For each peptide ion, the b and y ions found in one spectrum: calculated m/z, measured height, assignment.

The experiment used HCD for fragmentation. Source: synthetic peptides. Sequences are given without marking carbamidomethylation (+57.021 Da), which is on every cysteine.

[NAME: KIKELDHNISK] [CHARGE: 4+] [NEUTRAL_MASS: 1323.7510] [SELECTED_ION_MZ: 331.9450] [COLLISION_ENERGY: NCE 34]
147.113, 453 <y1> / 174.118, 22 <y3(2+)> / 234.145, 1000 <y2> /
242.186, 164 <b2> / 299.669, 111 <y5(2+)> / 347.229, 105 <y3> /
357.182, 103 <y6(2+)> / 361.865, 24 <y9(3+)> / 413.725, 23 <y7(2+)> /
432.751, 34 <b7(2+)> / 461.272, 163 <y4> / 489.772, 36 <b8(2+)> /
542.293, 50 <y9(2+)> / 598.331, 137 <y5> / 713.358, 100 <y6> /
727.435, 41 <b6> / 826.442, 30 <y7> / 955.484, 42 <y8>

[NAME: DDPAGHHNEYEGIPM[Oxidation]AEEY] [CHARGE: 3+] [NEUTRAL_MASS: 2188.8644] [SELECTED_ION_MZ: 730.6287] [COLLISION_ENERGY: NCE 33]
182.081, 669 <y1> / 231.061, 50 <b2> / 311.124, 65 <y2> /
328.114, 27 <b3> / 422.670, 16 <b8(2+)> / 487.192, 151 <b9(2+)> /
568.723, 120 <b10(2+)> / 593.231, 45 <b6> / 633.245, 119 <b11(2+)> /
661.755, 1000 <b12(2+)> / 718.297, 444 <b13(2+)> / 755.292, 132 <y6> /
766.824, 30 <b14(2+)> / 840.341, 38 <b15(2+)> / 844.333, 41 <b8> /
973.376, 75 <b9> / 1136.439, 35 <b10> / 1265.482, 28 <b11> /
1322.503, 114 <b12> / 1435.587, 88 <b13>

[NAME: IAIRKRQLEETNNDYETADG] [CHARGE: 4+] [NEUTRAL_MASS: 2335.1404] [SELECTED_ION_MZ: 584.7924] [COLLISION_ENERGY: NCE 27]
185.128, 28 <b2> / 191.066, 516 <y2> / 262.103, 36 <y3> /
363.151, 18 <y4> / 413.251, 23 <b10(3+)> / 446.933, 30 <b11(3+)> /
484.948, 32 <b12(3+)> / 522.962, 82 <b13(3+)> / 554.851, 42 <b9(2+)> /
561.304, 513 <b14(3+)> / 615.659, 51 <b15(3+)> / 619.372, 90 <b10(2+)> /
658.673, 138 <b16(3+)> / 669.896, 86 <b11(2+)> / 692.355, 117 <b17(3+)> /
716.034, 20 <b18(3+)> / 726.918, 267 <b12(2+)> / 754.377, 38 <b19(3+)> /
783.939, 143 <b13(2+)> / 841.453, 1000 <b14(2+)> / 922.984, 322 <b15(2+)> /
987.506, 317 <b16(2+)>

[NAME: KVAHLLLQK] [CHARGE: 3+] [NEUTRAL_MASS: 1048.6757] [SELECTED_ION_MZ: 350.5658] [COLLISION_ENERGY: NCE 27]
138.089, 4 <y2(2+)> / 147.113, 467 <y1> / 194.631, 4 <y3(2+)> /
218.637, 195 <b4(2+)> / 251.173, 26 <y4(2+)> / 275.171, 413 <y2> /
299.208, 45 <b3> / 307.715, 96 <y5(2+)> / 331.721, 215 <b6(2+)> /
376.245, 759 <y6(2+)> / 388.255, 1000 <y3> / 388.263, 1000 <b7(2+)> /
411.763, 607 <y7(2+)> / 436.267, 835 <b4> / 452.292, 39 <b8(2+)> /
461.298, 889 <y8(2+)> / 501.340, 906 <y4> / 549.351, 247 <b5> /
614.424, 396 <y5> / 662.435, 158 <b6> / 751.482, 102 <y6> /
775.519, 95 <b7> / 822.520, 34 <y7>

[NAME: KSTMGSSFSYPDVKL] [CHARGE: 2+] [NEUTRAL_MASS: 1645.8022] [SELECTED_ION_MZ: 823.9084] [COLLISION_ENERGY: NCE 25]
216.134, 98 <b2> / 260.197, 1000 <y2> / 317.182, 44 <b3> /
359.265, 971 <y3> / 448.222, 93 <b4> / 474.292, 65 <y4> /
505.244, 57 <b5> / 571.345, 703 <y5> / 592.276, 51 <b6> /
644.779, 51 <b12(2+)> / 679.308, 63 <b7> / 694.314, 69 <b13(2+)> /
734.408, 134 <y6> / 758.361, 132 <b14(2+)> / 821.440, 86 <y7> /
826.376, 101 <b8> / 913.408, 203 <b9> / 968.509, 59 <y8> /
1055.541, 64 <y9> / 1076.472, 708 <b10> / 1142.573, 73 <y10> /
1199.594, 182 <y11> / 1288.551, 529 <b12> / 1330.635, 52 <y12> /
1387.620, 416 <b13> / 1431.682, 55 <y13> / 1518.714, 62 <y14>

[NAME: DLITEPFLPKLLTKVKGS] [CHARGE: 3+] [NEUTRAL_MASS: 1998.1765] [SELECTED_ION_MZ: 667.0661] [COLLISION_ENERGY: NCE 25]
106.050, 78 <y1> / 229.118, 402 <b2> / 342.202, 170 <b3> /
443.250, 56 <b4> / 535.850, 27 <y10(2+)> / 572.293, 50 <b5> /
714.453, 531 <y13(2+)> / 778.974, 205 <y14(2+)> / 829.498, 1000 <y15(2+)> /
886.040, 525 <y16(2+)>

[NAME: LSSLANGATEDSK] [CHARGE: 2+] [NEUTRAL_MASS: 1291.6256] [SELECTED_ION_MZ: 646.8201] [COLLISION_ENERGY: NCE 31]
147.113, 94 <y1> / 201.123, 604 <b2> / 234.145, 217 <y2> /
288.155, 281 <b3> / 349.172, 127 <y3> / 472.277, 60 <b5> /
478.214, 101 <y4> / 503.246, 56 <y10(2+)> / 579.262, 259 <y5> /
650.299, 174 <y6> / 707.321, 597 <y7> / 821.364, 862 <y8> /
892.401, 1000 <y9> / 1005.485, 190 <y10> / 1092.517, 462 <y11> /
1179.549, 285 <y12>